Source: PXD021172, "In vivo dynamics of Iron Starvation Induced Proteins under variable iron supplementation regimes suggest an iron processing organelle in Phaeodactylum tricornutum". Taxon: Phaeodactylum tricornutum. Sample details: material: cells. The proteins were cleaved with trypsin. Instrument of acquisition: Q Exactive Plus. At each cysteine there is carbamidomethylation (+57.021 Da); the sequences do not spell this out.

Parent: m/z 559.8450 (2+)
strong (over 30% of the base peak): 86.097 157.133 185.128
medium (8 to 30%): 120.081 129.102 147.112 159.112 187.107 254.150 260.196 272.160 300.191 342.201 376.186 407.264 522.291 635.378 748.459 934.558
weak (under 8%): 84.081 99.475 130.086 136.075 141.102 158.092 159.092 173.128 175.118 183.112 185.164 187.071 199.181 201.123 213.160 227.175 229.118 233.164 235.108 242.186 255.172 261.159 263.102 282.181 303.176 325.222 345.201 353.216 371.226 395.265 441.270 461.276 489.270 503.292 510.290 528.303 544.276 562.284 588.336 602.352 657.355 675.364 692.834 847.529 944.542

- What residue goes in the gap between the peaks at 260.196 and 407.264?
  Subtraction gives 147.068, which matches the residue mass of phenylalanine (F) (147.068).

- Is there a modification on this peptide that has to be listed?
  No, nothing to report.

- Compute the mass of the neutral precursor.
  Using (m/z − 1.00728) × 2, the mass is 1117.675 Da.

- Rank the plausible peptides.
  1. ALSVLLDFLK 99%

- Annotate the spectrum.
  84.081 imm K-17, 86.097 imm L/I, 120.081 imm F, 129.102 y1-18, 130.086 y1-17, 147.112 y1, 157.133 a2, 159.112 internal SV-28, 173.128 internal LS-28, 183.112 internal LS-18, 185.128 b2, 185.164 internal VL-28, 187.107 internal SV, 199.181 internal LL-28, 201.123 internal LS, 213.160 internal VL, 227.175 internal LL, 229.118 internal LD, 233.164 internal FL-28, 235.108 internal DF-28, 242.186 y2-18, 254.150 b3-18, 260.196 y2, 261.159 internal FL, 263.102 internal DF, 272.160 b3, 282.181 internal LSV-18, 300.191 internal LSV, 342.201 internal LLD, 353.216 b4-18, 371.226 b4, 376.186 internal LDF, 407.264 y3, 441.270 internal VLLD, 489.270 internal LLDF, 522.291 y4, 635.378 y5, 748.459 y6, 847.529 y7, 934.558 y8

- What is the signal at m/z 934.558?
  The ion y8 gives the peak at m/z 934.558; it corresponds to the last 8 residues (SVLLDFLK), charge 1+.